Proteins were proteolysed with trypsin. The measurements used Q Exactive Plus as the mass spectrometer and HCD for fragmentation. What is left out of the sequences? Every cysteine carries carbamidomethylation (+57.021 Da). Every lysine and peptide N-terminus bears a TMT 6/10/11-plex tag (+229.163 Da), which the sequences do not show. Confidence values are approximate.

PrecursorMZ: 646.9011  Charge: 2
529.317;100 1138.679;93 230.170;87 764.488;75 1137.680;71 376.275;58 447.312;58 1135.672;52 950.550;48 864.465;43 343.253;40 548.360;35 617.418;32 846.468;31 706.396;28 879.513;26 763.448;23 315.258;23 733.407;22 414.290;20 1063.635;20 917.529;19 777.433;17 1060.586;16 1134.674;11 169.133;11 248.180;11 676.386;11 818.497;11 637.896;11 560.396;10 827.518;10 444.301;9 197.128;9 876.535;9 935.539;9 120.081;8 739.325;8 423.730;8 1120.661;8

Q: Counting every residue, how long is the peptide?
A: Residue count: 8.

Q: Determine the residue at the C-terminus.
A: Lysine (K).

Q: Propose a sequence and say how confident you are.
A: LADFGIAK
Conf.: probable
Runners-up: LADFGLAK (unlikely)

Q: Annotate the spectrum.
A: 120.081 is imm F | 230.170 is intact tag | 315.258 is a1 | 343.253 is b1 | 376.275 is y1 | 414.290 is b2 | 447.312 is y2 | 529.317 is b3 | 560.396 is y3 | 617.418 is y4 | 637.896 is prec-H2O 2+ | 676.386 is b4 | 733.407 is b5 | 764.488 is y5 | 879.513 is y6 | 917.529 is b7 | 950.550 is y7

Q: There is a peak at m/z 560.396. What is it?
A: The ion y3 accounts for m/z 560.396: the last 3 residues (IAK), charge 1+.

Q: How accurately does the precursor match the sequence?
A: With a calculated m/z of 646.9026, the error comes to -2.3 ppm.

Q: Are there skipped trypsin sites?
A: Count: 0.

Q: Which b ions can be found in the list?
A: b1, b2, b3, b4, b5 and b7.